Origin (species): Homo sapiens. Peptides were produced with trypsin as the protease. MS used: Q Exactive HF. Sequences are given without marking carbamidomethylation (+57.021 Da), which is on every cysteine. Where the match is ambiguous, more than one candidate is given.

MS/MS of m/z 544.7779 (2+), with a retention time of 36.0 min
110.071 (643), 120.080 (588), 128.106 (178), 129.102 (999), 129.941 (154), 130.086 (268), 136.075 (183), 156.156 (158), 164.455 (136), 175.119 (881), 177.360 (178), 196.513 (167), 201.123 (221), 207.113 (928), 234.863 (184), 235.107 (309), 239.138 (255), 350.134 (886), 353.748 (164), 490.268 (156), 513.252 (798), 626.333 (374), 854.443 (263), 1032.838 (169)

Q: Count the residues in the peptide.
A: Peptide length = 9 residues.

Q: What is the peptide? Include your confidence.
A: {"SFDLISHNR": 0.99}

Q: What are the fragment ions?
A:
m/z 175.119: y1
m/z 513.252: y4
m/z 626.333: y5
m/z 854.443: y7
m/z 235.107: b2
m/z 350.134: b3
m/z 207.113: a2
m/z 201.123: int. IS
m/z 110.071: imm(H)
m/z 120.080: imm(F)

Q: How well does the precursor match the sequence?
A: The calculated m/z comes out at 544.7778, for an error of +0.2 ppm.

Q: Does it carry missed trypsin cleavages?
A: Missed sites: 0.

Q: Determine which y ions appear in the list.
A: y1, y4, y5 and y7.

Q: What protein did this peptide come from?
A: Arf-GAP with SH3 domain, ANK repeat and PH domain-containing protein 1 (ASAP1, Q9ULH1), residues 384 to 392.